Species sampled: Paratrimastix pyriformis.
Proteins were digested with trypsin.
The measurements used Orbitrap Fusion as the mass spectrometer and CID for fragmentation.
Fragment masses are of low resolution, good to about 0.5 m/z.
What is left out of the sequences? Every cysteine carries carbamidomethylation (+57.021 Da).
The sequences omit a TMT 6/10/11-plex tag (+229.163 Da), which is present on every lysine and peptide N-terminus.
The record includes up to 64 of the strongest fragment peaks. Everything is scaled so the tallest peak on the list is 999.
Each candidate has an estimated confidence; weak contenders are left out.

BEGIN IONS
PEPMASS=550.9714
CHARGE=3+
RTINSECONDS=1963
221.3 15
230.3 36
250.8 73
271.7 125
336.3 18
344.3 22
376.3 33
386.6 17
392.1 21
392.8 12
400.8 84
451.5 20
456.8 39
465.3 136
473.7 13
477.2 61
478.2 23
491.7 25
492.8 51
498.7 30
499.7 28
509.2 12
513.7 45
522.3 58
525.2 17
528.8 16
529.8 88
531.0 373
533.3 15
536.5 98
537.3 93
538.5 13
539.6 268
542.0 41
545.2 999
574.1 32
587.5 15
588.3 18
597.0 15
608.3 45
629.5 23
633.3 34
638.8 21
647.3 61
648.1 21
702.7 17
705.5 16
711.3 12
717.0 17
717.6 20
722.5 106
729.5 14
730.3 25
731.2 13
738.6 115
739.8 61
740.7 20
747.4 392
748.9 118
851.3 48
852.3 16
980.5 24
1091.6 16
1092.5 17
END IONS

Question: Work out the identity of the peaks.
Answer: {"b2²⁺": 271.7, "y1": 376.3, "b4²⁺": 400.8, "b5²⁺": 465.3, "y2": 477.2, "y2 M+1": 478.2, "b6²⁺": 522.3, "p-H2O³⁺": 545.2, "y3": 608.3, "y8²⁺": 633.3, "y4": 722.5, "y5": 851.3, "y5 M+1": 852.3, "y6": 980.5}

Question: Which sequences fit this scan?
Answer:
1. RREEENMTK (prob. 0.99)

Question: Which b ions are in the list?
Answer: b2, b4, b5 and b6.

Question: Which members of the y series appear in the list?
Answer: y1, y2, y3, y4, y5, y6 and y8.

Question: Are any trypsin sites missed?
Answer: 2, after R1 and R2.